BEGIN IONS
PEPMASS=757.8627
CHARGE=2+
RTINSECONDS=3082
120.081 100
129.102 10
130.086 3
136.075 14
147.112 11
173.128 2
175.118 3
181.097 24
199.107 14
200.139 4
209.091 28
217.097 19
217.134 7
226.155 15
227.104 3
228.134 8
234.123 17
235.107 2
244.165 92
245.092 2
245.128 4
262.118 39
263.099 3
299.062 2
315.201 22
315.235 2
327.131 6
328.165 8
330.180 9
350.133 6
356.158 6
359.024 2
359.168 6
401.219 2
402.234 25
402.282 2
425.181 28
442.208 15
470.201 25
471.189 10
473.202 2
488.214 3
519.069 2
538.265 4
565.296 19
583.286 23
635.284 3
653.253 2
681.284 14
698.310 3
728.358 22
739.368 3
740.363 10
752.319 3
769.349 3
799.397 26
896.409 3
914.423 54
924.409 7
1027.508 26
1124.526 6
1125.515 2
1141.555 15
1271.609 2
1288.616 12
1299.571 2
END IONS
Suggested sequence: EPFNLDAYYSAPK, probability 99%
Monoisotopic mass: 1513.7089 Da
Precursor mass error: +1.3 ppm
Explained intensity: 79%
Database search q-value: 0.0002
Order not shown by the fragments: E1-P2
Fragment annotation:
| m/z | ion |
|---|---|
| 120.081 | immonium F |
| 244.165 | y2 |
| 914.423 | y8 |
| 262.118 | internal FN |
| 209.091 | b2-H2O |
| 1027.508 | y9 |
| 799.397 | y7 |
| 402.234 | y4 |
| 470.201 | b4-H2O |
| 583.286 | b5-H2O |
| 728.358 | y6 |
| 315.201 | y3 |
| 565.296 | y5 |
| 234.123 | internal FN-CO |
| 1141.555 | y10 |
| 226.155 | y2-H2O |
| 136.075 | immonium Y |
| 199.107 | a2 |
| 1288.616 | y11 |
| 147.112 | y1 |
| 471.189 | b4-NH3 |
| 129.102 | y1-H2O |
| 228.134 | internal NL |
| 217.134 | internal PF-CO |
| 356.158 | b3-H2O |
| 359.168 | internal PFN |
| 350.133 | internal DAY |
| 327.131 | internal YY |
| 1124.526 | y10-NH3 |
| 245.128 | internal PF |
| 200.139 | internal NL-CO |
| 698.310 | b6-H2O |
| 130.086 | y1-NH3 |
| 769.349 | b7-H2O |
| 227.104 | b2 |
| 488.214 | b4 |
| 896.409 | y8-H2O |
| 235.107 | internal AY |

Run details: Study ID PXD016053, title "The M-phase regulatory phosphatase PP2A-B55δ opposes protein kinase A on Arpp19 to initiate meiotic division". Species of origin: Xenopus laevis. The study asks which phosphatase dephosphorylates Arpp19 at serine 109 to release Xenopus oocytes from prophase arrest in response to progesterone, and identifies PP2A-B55δ. Proteomic analysis by LC-MS/MS was used in support of this work. Peptides were produced with trypsin as the protease. For these measurements the instrument was Q Exactive Plus.